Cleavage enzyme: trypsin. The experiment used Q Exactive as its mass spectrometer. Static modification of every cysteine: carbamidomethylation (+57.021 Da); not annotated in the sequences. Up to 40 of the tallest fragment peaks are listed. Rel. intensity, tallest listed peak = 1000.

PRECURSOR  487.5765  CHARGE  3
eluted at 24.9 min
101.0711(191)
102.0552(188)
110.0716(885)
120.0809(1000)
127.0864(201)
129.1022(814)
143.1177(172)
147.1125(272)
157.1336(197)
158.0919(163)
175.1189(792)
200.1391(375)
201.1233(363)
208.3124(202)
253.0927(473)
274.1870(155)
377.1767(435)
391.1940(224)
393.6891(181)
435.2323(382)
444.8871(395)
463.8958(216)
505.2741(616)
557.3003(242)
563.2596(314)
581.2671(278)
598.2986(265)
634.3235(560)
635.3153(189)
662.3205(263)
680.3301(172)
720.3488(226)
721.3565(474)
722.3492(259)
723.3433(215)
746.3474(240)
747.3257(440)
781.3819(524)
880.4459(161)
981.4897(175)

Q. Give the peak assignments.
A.
- y1 +R, 175.12
- y3 +SD, 377.18
- y4 +K, 505.27
- y5 +E, 634.32
- y6 +F, 781.38
- y6(2+), 391.19
- y7 +V, 880.45
- y8 +T, 981.49
- y10(2+) +DV, 598.30
- y11(3+) +H, 444.89
- y12(3+) +G, 463.90
- b6, 581.27
- b7 +V, 680.33
- y1-17, 158.09
- b6-18, 563.26
- b7-18, 662.32
- a2, 101.07
- int VT, 201.12
- int HD, 253.09
- immonium E, 102.06
- immonium H, 110.07
- immonium F, 120.08

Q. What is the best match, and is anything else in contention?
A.
1. AGHDVTVFEKSDR, probability 99%